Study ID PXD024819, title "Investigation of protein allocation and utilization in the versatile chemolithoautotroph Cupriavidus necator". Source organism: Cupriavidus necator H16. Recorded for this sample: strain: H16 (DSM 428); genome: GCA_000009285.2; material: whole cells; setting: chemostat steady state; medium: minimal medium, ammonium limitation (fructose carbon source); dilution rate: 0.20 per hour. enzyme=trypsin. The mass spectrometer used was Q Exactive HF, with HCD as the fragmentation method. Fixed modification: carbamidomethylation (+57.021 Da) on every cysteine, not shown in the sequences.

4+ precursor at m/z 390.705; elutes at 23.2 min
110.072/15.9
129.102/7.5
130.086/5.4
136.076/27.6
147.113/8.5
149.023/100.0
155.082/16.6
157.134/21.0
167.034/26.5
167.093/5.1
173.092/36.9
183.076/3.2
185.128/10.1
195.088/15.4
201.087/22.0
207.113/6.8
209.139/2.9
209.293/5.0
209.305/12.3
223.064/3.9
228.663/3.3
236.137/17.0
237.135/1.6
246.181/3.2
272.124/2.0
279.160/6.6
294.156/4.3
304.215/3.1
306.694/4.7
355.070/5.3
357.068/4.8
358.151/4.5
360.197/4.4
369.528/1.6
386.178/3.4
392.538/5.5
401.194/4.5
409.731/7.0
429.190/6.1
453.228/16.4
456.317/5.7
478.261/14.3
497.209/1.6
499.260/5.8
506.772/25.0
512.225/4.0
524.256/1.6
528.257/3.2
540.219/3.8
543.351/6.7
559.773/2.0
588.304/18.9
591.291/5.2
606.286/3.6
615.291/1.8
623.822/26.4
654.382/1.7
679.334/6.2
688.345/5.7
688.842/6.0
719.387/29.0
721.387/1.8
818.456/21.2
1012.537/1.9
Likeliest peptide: LAEAYGHVGMRVEK
Probability correct: 99%
Modifications: none | Elemental formula: C68H110N20O20S | Theoretical neutral mass: 1558.7926 Da | Share of listed intensity explained: 43% | Bond coverage: 8 of 13 | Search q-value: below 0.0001
Peak identities:
y1 147.113
y6 719.387
y6 2+ 360.197
y7 818.456
y7 2+ 409.731
y8 2+ 478.261
y9 1012.537
y9 2+ 506.772
y10 2+ 588.304
y10 3+ 392.538
y11 2+ 623.822
y12 2+ 688.345
b2 185.128
y1-H2O 129.102
y1-NH3 130.086
y12-H2O 2+ 679.334
a2 157.134
int. AEA 272.124
int. GHV 294.156
int. YGH 358.151
int. AYGH 429.190
immonium H 110.072
immonium Y 136.076
y12 2+ isotope 688.842